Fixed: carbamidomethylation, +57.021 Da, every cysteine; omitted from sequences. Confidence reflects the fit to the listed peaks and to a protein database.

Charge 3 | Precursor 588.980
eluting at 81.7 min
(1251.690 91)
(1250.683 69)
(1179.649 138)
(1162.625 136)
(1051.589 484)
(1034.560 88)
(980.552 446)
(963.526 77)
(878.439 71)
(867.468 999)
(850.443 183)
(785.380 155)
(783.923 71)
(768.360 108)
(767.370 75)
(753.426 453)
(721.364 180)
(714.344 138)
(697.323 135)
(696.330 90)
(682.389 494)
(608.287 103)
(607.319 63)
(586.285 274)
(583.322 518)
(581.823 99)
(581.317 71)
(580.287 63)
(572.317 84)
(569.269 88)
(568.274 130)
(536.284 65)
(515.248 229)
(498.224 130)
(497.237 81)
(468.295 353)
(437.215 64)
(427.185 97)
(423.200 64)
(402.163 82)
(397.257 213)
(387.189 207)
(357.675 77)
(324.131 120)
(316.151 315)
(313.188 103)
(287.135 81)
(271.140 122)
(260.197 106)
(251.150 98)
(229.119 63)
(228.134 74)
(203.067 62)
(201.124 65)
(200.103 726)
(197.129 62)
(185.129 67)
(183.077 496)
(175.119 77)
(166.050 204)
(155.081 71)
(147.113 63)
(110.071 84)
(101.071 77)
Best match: AQSDLAQALNAVDAHLK
Certainty: very high
Elemental formula: C75H125N23O26
Monoisotopic mass: 1763.9166 Da
Backbone bonds with an ion: 15 of 16
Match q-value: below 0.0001
Source protein: Elongation factor 1-gamma, putative (TGME49_300140, A0A125YG45)
Residues: 121-137
Protein's organism: Toxoplasma gondii
Peak annotations: y1 at 147.113, y2 at 260.197, y3 at 397.257, y4 at 468.295, y5 at 583.322, y6 at 682.389, y7 at 753.426, y8 at 867.468, y9 at 980.552, y10 at 1051.589, y11 at 1179.649, y12 at 1250.683, b2 at 200.103, b3 at 287.135, b4 at 402.163, b5 at 515.248, b6 at 586.285, b7 at 714.344, b8 at 785.380, y8-NH3 at 850.443, y9-NH3 at 963.526, y10-NH3 at 1034.560, y11-NH3 at 1162.625, y11-H2O^2 at 581.317, b2-NH3 at 183.077, b5-H2O at 497.237, b5-NH3 at 498.224, b6-H2O at 568.274, b7-H2O at 696.330, b7-NH3 at 697.323, b8-H2O at 767.370, b8-NH3 at 768.360, int. LA at 185.129, int. DL-CO at 201.124, int. SD at 203.067, int. LN at 228.134, int. DL at 229.119, int. HL at 251.150, int. AQA at 271.140, int. LAQ at 313.188, int. SDL at 316.151, int. DAH at 324.131, int. SDLA at 387.189, int. VDAH at 423.200, int. DAHL at 437.215, imm. Q at 101.071, imm. H at 110.071, y11-H2O^2 isotope at 581.823, y12 isotope at 1251.690

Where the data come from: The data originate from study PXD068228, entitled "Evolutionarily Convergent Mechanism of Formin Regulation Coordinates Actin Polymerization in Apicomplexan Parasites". Organism: Toxoplasma gondii ME49. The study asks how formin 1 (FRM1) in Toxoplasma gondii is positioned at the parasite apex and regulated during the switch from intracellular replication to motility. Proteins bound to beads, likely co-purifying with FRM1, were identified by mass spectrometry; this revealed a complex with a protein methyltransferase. The sample: strain: ME49; extract: in-gel tryptic digest. The protease here was trypsin. Instrument of acquisition: Orbitrap Eclipse.